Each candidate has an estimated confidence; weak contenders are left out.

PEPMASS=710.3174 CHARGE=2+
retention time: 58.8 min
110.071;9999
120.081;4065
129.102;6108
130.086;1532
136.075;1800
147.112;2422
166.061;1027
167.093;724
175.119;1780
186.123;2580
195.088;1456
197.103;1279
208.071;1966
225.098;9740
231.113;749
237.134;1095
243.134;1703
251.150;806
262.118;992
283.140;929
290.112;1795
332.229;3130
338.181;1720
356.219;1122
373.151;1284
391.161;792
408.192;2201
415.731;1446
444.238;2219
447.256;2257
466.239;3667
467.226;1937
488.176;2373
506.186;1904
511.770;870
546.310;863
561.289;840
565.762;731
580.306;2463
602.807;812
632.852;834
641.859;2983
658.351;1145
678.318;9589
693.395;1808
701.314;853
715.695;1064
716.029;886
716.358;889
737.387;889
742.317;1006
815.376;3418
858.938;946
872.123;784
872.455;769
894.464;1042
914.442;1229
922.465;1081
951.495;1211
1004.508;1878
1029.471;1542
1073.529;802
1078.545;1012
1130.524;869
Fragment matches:
175.12  y1 +R
466.24  y4 +YGA
678.32  y6 +PD
815.38  y7 +H
408.19  y7²⁺
914.44  y8 +V
1029.47  y9 +D
1130.52  y10 +T
565.76  y10²⁺
290.11  b2 +[+27.9949]-NF
391.16  b3 +T
506.19  b4 +D
742.32  b6 +VH
373.15  b3-H2O
488.18  b4-H2O
262.12  a2
701.31  precursor-H2O²⁺
237.13  internal VH
110.07  imm(H)
120.08  imm(F)
136.08  imm(Y)
Peptide: [+27.9949]-NFTDVHPDYGAR (0.85)
PTMs: formylation on the N-terminus
Elemental formula: C62H86N18O21
Matched intensity: 42%
Bonds covered: 7 of 11
Protein match: Catalase (Cat, P24270)
Observed mass: 1418.620 Da
Stretches of unproven order: N1-F2, P7-D8, Y9-A11

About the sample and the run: The sample was obtained from Mus musculus. Experimental condition: strain: C57BL/6; material: jejunum enterocytes. Protein digestion was performed with trypsin. Tandem mass spectra were obtained by HCD.